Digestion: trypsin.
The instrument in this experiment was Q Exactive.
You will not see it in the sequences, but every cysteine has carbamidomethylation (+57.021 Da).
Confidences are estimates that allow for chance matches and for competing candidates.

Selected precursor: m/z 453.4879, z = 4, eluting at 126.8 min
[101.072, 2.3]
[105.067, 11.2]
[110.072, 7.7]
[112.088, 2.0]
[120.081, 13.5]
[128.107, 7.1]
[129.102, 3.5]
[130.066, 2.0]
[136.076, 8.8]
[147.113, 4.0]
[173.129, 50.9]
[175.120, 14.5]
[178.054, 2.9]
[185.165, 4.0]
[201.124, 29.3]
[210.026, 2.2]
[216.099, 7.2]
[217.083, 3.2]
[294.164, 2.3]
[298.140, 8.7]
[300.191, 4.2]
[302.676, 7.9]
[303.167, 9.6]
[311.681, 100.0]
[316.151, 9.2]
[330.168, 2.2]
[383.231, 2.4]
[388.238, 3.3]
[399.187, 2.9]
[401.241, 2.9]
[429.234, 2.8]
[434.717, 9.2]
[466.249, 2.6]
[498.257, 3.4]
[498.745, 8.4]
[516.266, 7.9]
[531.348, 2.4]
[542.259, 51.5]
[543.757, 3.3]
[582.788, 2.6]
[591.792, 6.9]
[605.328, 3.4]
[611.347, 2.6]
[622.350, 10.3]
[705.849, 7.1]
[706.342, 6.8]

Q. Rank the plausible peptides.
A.
1. SIVTDLVSQMDPHGRR: 99%

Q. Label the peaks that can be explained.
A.
Imm-Q: 101.072
Imm-H: 110.072
Imm-R-NH3: 112.088
a2: 173.129
y1: 175.120
b2: 201.124
internal-SQ: 216.099
internal-TD: 217.083
internal-VTD-H2O: 298.140
b3: 300.191
y5-NH3 2+: 303.167
y5 2+: 311.681
internal-VTD: 316.151
internal-TDL: 330.168
b4-H2O: 383.231
y3: 388.238
b4: 401.241
internal-IVTD: 429.234
y7 2+: 434.717
b5-H2O: 498.257
y8 2+: 498.745
b5: 516.266
y9 2+: 542.259
y10-H2O 2+: 582.788
y10 2+: 591.792
y5-NH3: 605.328
b6-H2O: 611.347
y5: 622.350
y12 2+: 705.849

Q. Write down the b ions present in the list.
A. b2, b3, b4 and b5.

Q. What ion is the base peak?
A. m/z: 311.681 | Ion: y5 2+ | Description: the last 5 residues (PHGRR), charge 2+

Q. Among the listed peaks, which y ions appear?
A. y1, y3, y5, y7, y8, y9, y10 and y12.